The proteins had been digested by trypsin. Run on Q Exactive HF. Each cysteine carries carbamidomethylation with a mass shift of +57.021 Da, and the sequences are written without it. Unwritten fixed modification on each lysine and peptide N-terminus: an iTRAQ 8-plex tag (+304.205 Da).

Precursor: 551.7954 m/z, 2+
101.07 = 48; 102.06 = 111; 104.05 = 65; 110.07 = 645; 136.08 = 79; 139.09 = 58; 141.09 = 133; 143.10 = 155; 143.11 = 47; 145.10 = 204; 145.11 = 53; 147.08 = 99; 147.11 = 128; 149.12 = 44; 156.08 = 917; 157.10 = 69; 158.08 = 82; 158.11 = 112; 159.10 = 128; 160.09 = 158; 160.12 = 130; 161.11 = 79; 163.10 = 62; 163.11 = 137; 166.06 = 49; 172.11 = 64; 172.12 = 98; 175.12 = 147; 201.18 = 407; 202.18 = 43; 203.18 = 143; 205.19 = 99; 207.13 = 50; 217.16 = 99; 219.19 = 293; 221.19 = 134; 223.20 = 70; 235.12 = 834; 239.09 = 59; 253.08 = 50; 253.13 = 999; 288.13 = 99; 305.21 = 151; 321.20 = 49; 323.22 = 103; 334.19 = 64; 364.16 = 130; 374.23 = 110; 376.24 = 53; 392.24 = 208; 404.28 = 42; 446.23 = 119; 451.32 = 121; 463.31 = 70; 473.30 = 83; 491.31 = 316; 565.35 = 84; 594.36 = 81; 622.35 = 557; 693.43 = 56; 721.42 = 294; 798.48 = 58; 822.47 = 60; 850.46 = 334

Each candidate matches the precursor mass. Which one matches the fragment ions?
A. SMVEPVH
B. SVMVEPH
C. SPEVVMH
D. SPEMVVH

B fits best. A count of matched b and y ions gives 3 for A, 7 for B, 2 for C and 2 for D.

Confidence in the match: almost certain, 99%
Matched peaks: 156.08 is y1; 253.13 is y2; 392.24 is b1; 491.31 is b2; 622.35 is b3; 721.42 is b4; 850.46 is b5; 235.12 is y2-H2O; 364.16 is y3-H2O; 473.30 is b2-H2O; 463.31 is a2; 594.36 is a3; 693.43 is a4; 822.47 is a5; 102.06 is Imm-E; 104.05 is Imm-M; 110.07 is Imm-H